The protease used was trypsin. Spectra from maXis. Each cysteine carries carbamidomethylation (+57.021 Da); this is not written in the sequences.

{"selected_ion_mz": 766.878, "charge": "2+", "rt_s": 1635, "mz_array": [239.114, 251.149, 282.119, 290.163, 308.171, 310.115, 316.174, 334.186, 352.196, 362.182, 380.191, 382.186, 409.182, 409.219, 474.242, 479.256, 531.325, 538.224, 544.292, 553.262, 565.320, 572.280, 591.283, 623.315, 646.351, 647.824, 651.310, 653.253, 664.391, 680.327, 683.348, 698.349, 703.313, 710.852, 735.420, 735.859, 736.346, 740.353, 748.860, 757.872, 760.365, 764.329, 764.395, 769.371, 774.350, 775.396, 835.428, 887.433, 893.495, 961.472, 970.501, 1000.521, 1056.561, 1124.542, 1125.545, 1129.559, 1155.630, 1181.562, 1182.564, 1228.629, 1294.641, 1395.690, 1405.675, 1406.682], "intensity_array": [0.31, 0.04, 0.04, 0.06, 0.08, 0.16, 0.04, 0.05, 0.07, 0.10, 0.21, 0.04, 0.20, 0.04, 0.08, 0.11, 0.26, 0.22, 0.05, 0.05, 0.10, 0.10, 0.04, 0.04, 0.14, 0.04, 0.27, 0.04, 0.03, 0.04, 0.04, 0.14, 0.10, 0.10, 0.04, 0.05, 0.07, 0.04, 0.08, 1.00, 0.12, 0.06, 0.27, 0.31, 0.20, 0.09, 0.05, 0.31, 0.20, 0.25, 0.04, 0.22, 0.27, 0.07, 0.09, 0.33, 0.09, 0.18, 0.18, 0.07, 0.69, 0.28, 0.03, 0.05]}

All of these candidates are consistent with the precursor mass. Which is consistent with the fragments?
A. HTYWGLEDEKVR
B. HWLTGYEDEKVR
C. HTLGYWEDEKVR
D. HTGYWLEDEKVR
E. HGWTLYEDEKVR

HTLGYWEDEKVR, choice C. Matched b and y ion counts: 8 for A, 5 for B, 15 for C, 8 for D and 5 for E.

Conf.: secure, 99%
Fragment matches: 531.325 y4+; 646.351 y5+; 775.396 y6+; 961.472 y7+; 1124.542 y8+; 1181.562 y9+; 591.283 y9++; 1294.641 y10+; 647.824 y10++; 1395.690 y11+; 698.349 y11++; 239.114 b2+; 352.196 b3+; 409.219 b4+; 572.280 b5+; 334.186 b3-H2O+; 740.353 b6-H2O+; 757.872 precursor-H2O++; 1125.545 y8+ 13C; 1182.564 y9+ 13C